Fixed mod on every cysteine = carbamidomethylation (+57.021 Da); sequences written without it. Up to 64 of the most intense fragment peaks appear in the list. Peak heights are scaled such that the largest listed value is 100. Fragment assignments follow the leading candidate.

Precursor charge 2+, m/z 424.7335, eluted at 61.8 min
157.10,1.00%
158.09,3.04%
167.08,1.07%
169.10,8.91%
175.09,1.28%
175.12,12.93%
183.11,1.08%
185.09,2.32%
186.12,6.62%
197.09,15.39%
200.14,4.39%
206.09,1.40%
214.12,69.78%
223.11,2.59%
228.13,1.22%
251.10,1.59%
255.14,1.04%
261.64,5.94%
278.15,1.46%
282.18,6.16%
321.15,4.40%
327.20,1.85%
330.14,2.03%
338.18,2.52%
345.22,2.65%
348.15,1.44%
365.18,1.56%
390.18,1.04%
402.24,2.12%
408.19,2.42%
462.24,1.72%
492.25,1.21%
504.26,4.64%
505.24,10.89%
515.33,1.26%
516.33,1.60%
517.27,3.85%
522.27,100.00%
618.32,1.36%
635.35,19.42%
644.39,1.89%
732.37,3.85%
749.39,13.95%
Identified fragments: 175.12 y1+ | 338.18 y2+ | 522.27 y4+ | 261.64 y4++ | 635.35 y5+ | 749.39 y6+ | 214.12 b2+ | 327.20 b3+ | 158.09 y1-NH3+ | 321.15 y2-NH3+ | 408.19 y3-NH3+ | 504.26 y4-H2O+ | 505.24 y4-NH3+ | 618.32 y5-NH3+ | 732.37 y6-NH3+ | 197.09 b2-NH3+ | 186.12 a2+ | 157.10 internal PS-CO | 167.08 internal PS-H2O | 185.09 internal PS | 200.14 internal NI-CO | 223.11 internal SY-CO | 228.13 internal NI | 251.10 internal SY | 330.14 internal PSY-H2O | 348.15 internal PSY
Call: VNIPSYR, probability 0.99
Mods: none
Mass error: -3.2 ppm
Share of listed intensity explained: 88%
Bonds covered: 5 of 6
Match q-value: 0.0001
Protein: Small ribosomal subunit protein uS4 (rpsD, Q5LNM2)
Neutral mass: 847.452 Da
Residues the ladder does not order: P4-S5

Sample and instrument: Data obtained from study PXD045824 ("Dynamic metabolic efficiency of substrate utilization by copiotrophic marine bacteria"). Species listed for the study: Alteromonas macleodii and Ruegeria pomeroyi DSS-3. Sample details: strain: DSS-3; material: cells; medium: acetate. Peptides were generated by digestion with trypsin. Spectra were acquired on Orbitrap Fusion.